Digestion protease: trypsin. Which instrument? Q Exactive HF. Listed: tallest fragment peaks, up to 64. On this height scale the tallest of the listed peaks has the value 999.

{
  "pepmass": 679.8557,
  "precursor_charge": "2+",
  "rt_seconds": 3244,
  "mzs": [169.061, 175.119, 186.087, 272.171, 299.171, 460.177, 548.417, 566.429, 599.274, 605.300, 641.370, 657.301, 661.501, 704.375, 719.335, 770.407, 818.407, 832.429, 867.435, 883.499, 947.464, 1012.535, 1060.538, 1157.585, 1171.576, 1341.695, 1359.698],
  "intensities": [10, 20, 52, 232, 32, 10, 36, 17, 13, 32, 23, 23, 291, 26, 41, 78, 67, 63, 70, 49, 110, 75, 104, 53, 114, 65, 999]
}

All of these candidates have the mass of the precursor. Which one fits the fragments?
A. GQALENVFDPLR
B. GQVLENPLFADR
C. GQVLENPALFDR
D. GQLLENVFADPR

GQLLENVFADPR, candidate D.

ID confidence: 99%
Fragment ions: 169.061 b2-17, 175.119 y1, 186.087 b2, 272.171 y2, 299.171 b3, 605.300 y5, 704.375 y6, 818.407 y7, 947.464 y8, 1060.538 y9